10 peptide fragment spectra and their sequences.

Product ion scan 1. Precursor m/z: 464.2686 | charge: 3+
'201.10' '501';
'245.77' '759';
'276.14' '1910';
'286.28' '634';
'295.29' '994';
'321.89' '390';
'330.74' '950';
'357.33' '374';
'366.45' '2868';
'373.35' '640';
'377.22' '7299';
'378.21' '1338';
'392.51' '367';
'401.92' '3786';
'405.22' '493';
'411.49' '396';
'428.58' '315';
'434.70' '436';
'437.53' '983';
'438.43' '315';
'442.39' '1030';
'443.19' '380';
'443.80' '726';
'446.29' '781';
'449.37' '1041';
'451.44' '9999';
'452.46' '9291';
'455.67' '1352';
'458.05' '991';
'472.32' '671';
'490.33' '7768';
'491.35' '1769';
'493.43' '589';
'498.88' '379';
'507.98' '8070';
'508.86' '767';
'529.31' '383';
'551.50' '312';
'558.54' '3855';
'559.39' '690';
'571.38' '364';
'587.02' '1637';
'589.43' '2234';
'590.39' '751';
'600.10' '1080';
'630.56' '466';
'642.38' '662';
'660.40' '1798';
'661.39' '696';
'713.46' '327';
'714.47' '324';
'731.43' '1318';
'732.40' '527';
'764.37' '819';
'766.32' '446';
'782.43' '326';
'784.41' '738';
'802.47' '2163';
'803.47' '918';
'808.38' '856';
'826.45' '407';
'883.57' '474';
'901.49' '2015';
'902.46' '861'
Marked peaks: y2 +TR at 276.14; y3 +T at 377.22; y4 +L at 490.33; y5 +V at 589.43; y5++ at 295.29; b2 +LS at 201.10; b4 +AT at 373.35; b9 at 802.47; b9++ at 401.92; b10 +V at 901.49; b10++ at 451.44; b11++ +L at 507.98; b12++ +T at 558.54; y4-H2O at 472.32; y5-H2O at 571.38; y12-H2O++ at 587.02; b6-H2O at 529.31; b9-H2O at 784.41; b13-H2O++ at 600.10; b7++ or y6++ at 330.74; y7++ or b8++ at 366.45; b10-H2O++ or b5-H2O at 442.39; y6 or b7 at 660.40; y7 or b8 at 731.43; y3 isotope at 378.21; y4 isotope at 491.35; y5 isotope at 590.39; b9 isotope at 803.47; b10 isotope at 902.46
Putative peptide: LSATSSIAAVLTTR
Probability: 0.99
Mass error: +0.9 ppm | Intensity explained: 71% | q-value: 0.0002 | Species: Chlamydomonas reinhardtii | Neutral mass: 1389.784 Da

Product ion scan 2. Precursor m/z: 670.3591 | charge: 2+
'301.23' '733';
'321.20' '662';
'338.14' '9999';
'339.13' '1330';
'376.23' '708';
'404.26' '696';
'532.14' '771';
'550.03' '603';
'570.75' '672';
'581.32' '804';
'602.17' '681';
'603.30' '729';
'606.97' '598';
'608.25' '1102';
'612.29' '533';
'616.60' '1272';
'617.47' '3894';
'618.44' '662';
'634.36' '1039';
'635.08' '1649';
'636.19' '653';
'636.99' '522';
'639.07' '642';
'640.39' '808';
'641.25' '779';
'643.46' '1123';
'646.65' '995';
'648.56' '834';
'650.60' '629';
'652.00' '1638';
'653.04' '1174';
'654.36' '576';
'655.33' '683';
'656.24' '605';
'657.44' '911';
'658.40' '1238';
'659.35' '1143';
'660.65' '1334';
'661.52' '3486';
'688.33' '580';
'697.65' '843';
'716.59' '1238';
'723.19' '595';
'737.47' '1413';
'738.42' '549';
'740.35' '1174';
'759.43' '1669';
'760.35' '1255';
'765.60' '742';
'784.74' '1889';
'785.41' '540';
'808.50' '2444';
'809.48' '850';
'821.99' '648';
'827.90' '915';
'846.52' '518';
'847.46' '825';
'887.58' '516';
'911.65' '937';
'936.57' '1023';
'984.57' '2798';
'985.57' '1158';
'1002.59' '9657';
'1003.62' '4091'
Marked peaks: y2 +YR at 338.14; y4 +KD at 581.32; y6 +GV at 737.47; y7 +A at 808.50; y8 +K at 936.57; y12++ at 635.08; b5 at 404.26; b7 +KA at 603.30; b9 +GV at 759.43; b10 +K at 887.58; b11 +D at 1002.59; y2-NH3 at 321.20; b8-NH3 at 643.46; b11-H2O at 984.57; a5 at 376.23; prec-H2O++ at 661.52; y6 isotope at 738.42; y7 isotope at 809.48; b11 isotope at 1003.62
Putative peptide: AGAGFKAGVKDYR
Probability: 0.99
Mass error: -0.6 ppm | Intensity explained: 51% | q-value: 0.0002 | Species: Chlamydomonas reinhardtii | Neutral mass: 1338.704 Da

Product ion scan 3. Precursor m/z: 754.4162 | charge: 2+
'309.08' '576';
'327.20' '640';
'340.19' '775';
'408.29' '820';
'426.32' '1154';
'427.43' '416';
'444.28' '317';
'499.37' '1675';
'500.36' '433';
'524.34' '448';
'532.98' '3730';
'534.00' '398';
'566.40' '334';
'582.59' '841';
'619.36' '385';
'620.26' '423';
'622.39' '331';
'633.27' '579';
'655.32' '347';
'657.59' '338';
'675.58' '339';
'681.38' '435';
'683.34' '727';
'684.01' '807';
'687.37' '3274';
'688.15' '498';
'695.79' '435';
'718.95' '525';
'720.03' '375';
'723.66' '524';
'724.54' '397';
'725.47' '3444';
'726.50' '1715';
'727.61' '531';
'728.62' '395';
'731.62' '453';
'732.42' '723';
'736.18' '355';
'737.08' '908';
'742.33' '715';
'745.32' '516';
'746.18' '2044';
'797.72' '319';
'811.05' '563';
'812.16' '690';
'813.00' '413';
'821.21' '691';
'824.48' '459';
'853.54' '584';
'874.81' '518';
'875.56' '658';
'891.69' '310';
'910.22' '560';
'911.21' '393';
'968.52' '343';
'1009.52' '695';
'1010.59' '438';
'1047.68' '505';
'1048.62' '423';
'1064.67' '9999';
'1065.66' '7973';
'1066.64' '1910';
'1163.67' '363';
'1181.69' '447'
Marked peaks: y4 at 499.37; y6 +PE at 725.47; y7 +K at 853.54; y9 +PN at 1064.67; y9++ at 532.98; y10 +V at 1163.67; y10++ at 582.59; y13++ +ATT at 718.95; b5 at 444.28; b7 +PN at 655.32; b10 +KPE at 1009.52; y9-NH3 at 1047.68; b4-H2O at 327.20; b5-H2O at 426.32; prec-NH3++ at 746.18; y4 isotope at 500.36; y6 isotope at 726.50; b10 isotope at 1010.59; y9-NH3 isotope at 1048.62; y9 isotope at 1065.66
Putative peptide: AATTVPNKPEPVQR
Probability: 0.99
Mass error: +1.6 ppm | Intensity explained: 59% | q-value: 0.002 | Species: Chlamydomonas reinhardtii | Neutral mass: 1506.818 Da

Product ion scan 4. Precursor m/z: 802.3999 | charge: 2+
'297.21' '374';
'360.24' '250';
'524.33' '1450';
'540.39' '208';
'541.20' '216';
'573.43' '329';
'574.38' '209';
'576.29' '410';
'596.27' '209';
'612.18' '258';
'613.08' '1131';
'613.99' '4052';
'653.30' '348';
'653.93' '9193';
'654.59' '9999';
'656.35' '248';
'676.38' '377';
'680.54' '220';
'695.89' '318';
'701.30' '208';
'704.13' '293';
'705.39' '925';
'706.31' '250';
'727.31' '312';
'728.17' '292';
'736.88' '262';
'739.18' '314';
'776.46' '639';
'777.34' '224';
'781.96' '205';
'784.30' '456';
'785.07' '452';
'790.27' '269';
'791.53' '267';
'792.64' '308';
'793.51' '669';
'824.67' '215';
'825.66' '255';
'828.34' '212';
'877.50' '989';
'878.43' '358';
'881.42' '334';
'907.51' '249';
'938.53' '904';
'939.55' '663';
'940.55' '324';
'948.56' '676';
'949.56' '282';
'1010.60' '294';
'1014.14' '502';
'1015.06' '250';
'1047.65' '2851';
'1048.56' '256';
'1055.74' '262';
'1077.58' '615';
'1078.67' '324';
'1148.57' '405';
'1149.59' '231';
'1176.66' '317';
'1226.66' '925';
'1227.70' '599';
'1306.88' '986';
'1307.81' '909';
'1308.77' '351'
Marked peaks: y4 at 360.24; y6 +TD at 576.29; y7 +E at 705.39; y8 +A at 776.46; y9 +T at 877.50; y10 +A at 948.56; y11 +E at 1077.58; y12 +A at 1148.57; b7 at 656.35; b11-H2O at 1010.60; b13-H2O at 1226.66; prec-H2O++ at 793.51; y7 isotope at 706.31; y8 isotope at 777.34; y9 isotope at 878.43; y10 isotope at 949.56; y11 isotope at 1078.67; y12 isotope at 1149.59; b13-H2O isotope at 1227.70
Putative peptide: LLSAAAEATAETDGAGR
Probability: 0.90
Mass error: +0.2 ppm | Intensity explained: 18% | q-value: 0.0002 | Species: Chlamydomonas reinhardtii | Neutral mass: 1602.785 Da

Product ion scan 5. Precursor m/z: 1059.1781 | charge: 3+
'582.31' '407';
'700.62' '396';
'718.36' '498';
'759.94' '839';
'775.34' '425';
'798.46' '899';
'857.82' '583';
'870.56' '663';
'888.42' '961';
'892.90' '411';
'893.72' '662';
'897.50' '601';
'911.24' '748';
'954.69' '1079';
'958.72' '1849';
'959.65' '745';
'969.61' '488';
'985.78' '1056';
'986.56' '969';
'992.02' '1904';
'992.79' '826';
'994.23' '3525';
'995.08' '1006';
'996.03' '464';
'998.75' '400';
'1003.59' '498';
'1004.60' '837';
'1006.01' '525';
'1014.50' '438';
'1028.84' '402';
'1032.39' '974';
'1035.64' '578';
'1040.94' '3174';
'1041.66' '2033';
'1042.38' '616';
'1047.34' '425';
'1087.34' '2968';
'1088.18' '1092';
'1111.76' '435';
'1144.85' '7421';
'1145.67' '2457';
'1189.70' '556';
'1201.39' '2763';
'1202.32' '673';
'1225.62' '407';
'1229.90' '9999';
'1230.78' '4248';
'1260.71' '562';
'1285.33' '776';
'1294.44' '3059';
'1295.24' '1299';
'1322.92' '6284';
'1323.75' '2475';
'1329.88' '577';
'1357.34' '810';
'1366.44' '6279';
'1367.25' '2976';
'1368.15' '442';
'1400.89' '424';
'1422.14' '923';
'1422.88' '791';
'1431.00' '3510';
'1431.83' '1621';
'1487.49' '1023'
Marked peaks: y5 at 582.31; y7 +SE at 798.46; y8 +V at 897.50; y10 +TL at 1111.76; y12 +FA at 1329.88; y13 +A at 1400.89; y17++ at 892.90; y18++ +M at 958.72; y19++ +A at 994.23; y20++ +W at 1087.34; y21++ +D at 1144.85; y22++ +L at 1201.39; y23++ +G at 1229.90; y24++ +E at 1294.44; y25++ +G at 1322.92; y26++ +S at 1366.44; y27++ +E at 1431.00; y28++ +I at 1487.49; y28+++ at 992.02; b7 at 718.36; b8 +G at 775.34; b10 +LD at 1003.59; b12 +WA at 1260.71; y26-H2O++ at 1357.34; b9 or b17++ at 888.42
Putative peptide: AMIESGEGLDWAMAEALAFATLVSEGNHVR
Probability: 0.99
Mass error: +0.3 ppm | Intensity explained: 58% | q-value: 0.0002 | Species: Chlamydomonas reinhardtii | Neutral mass: 3174.512 Da

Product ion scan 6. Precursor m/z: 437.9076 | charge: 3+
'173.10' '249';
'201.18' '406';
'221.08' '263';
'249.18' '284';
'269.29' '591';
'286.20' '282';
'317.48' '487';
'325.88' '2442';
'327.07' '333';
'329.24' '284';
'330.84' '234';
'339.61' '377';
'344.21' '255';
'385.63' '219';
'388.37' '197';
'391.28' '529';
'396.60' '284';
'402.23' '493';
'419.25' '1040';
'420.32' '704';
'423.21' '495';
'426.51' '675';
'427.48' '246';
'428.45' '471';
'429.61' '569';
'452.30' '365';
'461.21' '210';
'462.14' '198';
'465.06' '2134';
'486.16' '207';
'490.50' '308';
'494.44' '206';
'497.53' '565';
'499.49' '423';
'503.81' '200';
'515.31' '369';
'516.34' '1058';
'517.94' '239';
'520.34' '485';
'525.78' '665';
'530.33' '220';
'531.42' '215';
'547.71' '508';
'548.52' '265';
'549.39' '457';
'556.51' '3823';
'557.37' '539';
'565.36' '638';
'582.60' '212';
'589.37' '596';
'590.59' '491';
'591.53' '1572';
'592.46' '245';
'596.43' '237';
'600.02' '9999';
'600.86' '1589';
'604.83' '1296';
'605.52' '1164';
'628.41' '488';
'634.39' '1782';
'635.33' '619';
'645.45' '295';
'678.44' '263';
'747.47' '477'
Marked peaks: y3 +IMK at 391.28; y4 +E at 520.34; y5 +N at 634.39; y6 +I at 747.47; y9++ +NHL at 556.51; y10++ +S at 600.02; b2 +LS at 201.18; b5 +NHL at 565.36; b6 +I at 678.44; y5 isotope at 635.33
Putative peptide: LSNHLINEIMK
Probability: 0.99
Mass error: -0.5 ppm | Intensity explained: 40% | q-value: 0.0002 | Species: Chlamydomonas reinhardtii | Neutral mass: 1310.701 Da

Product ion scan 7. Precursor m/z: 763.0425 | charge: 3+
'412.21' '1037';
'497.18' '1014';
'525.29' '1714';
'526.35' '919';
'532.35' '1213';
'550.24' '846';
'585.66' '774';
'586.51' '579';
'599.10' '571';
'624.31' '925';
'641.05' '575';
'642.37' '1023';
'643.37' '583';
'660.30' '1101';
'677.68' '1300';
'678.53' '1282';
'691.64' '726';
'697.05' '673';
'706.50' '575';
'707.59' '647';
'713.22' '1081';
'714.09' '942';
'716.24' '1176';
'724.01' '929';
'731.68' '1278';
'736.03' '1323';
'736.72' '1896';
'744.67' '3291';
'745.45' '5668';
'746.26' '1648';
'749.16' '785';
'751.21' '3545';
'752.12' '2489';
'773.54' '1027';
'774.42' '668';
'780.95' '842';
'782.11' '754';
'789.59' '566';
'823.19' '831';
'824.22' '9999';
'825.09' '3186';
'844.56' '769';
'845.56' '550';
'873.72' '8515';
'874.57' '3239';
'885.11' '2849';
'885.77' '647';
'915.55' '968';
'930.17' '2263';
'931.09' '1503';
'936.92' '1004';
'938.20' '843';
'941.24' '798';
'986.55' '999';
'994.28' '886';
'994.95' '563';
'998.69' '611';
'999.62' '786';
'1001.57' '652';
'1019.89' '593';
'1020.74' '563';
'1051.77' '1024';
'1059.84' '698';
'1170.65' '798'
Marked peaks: y4 at 532.35; y5 +Q at 660.30; y7 +AL at 844.56; y8 +A at 915.55; y9 +A at 986.55; y13++ at 716.24; y15++ +TD at 824.22; y16++ +V at 873.72; y17++ +L at 930.17; y18++ +Q at 994.28; y19++ +D at 1051.77; b4-NH3 at 412.21; b5-NH3 at 525.29; b6-NH3 at 624.31; b18-H2O++ at 938.20; y5-H2O or b12-H2O++ at 642.37; y6 or y14++ at 773.54
Putative peptide: QGDQLVTDMEALAAALQHYGR
Probability: 0.99
Mass error: -0.3 ppm | Intensity explained: 38% | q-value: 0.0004 | Species: Chlamydomonas reinhardtii | Neutral mass: 2286.106 Da

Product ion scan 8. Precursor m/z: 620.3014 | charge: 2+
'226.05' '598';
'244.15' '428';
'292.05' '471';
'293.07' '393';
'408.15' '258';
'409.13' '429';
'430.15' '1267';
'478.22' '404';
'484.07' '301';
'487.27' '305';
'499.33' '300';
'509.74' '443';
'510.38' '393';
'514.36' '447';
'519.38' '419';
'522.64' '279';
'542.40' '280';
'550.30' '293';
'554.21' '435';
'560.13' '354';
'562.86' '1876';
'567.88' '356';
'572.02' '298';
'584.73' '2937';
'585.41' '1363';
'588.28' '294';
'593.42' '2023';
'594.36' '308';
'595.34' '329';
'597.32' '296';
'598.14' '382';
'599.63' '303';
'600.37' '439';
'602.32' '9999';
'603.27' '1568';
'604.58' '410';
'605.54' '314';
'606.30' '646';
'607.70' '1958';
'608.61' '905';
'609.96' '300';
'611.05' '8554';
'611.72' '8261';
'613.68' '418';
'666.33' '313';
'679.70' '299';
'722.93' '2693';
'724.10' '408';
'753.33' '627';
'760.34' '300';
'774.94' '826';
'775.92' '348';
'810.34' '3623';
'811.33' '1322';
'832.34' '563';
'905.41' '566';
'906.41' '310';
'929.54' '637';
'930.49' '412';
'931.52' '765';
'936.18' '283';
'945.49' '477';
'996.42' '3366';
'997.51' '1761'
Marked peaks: y4 at 478.22; y6 +FQ at 753.33; y7 +G at 810.34; y8 +W at 996.42; y9++ +K at 562.86; b2 +DK at 244.15; b3 +W at 430.15; b4 +G at 487.27; y5-H2O at 588.28; b2-H2O at 226.05; prec-H2O++ at 611.05; y7 isotope at 811.33; y8 isotope at 997.51
Putative peptide: DKWGFQMTAR
Probability: 0.99
Mass error: +1.3 ppm | Intensity explained: 33% | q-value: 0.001 | Species: Chlamydomonas reinhardtii | Neutral mass: 1238.588 Da

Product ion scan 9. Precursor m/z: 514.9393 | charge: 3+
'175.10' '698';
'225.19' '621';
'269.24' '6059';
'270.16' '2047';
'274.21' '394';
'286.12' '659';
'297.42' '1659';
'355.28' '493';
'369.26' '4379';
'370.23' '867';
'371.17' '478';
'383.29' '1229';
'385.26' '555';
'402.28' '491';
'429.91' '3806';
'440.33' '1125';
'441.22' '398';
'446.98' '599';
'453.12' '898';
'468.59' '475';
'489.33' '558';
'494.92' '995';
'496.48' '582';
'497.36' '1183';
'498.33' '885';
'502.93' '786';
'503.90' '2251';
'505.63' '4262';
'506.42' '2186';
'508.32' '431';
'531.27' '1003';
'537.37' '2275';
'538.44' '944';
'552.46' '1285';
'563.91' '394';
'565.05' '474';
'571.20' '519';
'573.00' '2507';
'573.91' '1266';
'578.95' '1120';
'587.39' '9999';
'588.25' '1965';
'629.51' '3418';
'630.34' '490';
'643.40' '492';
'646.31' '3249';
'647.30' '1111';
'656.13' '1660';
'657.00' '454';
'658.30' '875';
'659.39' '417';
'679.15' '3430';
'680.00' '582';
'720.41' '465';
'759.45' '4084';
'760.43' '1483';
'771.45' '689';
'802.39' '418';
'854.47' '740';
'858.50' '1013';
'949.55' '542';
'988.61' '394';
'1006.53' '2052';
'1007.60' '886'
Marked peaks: y1 +R at 175.10; y3 +PP at 369.26; y4 +A at 440.33; y5 +P at 537.37; y5++ at 269.24; y12++ at 573.00; y13++ +L at 629.51; y14++ +V at 679.15; y14+++ at 453.12; b3 +ADV at 286.12; b7 at 720.41; b10 +DGG at 949.55; b11 +G at 1006.53; b11++ at 503.90; b12++ +P at 552.46; b11-H2O at 988.61; b11-H2O++ at 494.92; b13-H2O++ at 578.95; y3 isotope at 370.23; y4 isotope at 441.22; y5 isotope at 538.44; b11 isotope at 1007.60
Putative peptide: ADVLAHIDGGGPAPPR
Probability: 0.99
Mass error: +0.7 ppm | Intensity explained: 40% | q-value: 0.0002 | Species: Chlamydomonas reinhardtii | Neutral mass: 1541.796 Da

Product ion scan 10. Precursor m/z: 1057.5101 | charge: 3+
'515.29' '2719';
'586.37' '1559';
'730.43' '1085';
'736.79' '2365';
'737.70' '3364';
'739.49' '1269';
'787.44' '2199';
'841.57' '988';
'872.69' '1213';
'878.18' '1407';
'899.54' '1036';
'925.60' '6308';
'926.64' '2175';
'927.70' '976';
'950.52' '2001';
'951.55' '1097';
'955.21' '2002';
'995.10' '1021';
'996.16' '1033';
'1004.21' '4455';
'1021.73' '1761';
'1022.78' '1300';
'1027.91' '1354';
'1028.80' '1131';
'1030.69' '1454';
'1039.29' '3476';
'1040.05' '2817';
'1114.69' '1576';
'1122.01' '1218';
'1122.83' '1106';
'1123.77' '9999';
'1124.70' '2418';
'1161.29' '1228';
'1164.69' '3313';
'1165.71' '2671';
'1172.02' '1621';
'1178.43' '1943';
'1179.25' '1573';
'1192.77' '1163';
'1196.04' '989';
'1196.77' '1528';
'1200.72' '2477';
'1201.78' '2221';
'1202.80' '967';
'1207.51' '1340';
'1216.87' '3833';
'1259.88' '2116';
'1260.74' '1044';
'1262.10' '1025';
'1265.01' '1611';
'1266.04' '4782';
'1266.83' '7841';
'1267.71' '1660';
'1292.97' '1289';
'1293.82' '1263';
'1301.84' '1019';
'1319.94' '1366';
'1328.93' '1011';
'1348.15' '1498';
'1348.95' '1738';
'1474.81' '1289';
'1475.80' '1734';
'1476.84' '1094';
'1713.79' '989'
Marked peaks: y5 at 515.29; y6 +A at 586.37; y8 +GS at 730.43; y9 +G at 787.44; y10 +Y at 950.52; y24++ at 1004.21; y25++ +A at 1039.29; y27++ +PA at 1123.77; y28++ +W at 1216.87; y30++ +GL at 1301.84; b8 at 739.49; b9 +W at 925.60; b12 +PAA at 1164.69; b27++ at 1192.77; y25-H2O++ at 1030.69; y27-H2O++ at 1114.69; b31-H2O++ at 1319.94; b9 isotope at 926.64; y10 isotope at 951.55
Putative peptide: LEALAAGLWPAAPADGSTGAGGAGSAYGGSAPAGDR
Probability: 0.90
Mass error: +0.6 ppm | Intensity explained: 40% | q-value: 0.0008 | Species: Chlamydomonas reinhardtii | Neutral mass: 3169.508 Da

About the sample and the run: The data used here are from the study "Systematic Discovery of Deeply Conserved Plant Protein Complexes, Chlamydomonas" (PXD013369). The sample comes from Chlamydomonas reinhardtii. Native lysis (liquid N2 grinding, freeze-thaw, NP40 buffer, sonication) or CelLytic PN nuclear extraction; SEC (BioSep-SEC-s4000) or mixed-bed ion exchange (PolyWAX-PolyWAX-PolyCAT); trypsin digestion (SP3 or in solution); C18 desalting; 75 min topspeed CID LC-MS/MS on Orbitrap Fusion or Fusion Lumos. The enzyme used for digestion was trypsin. Fragment tolerance: 0.5 m/z.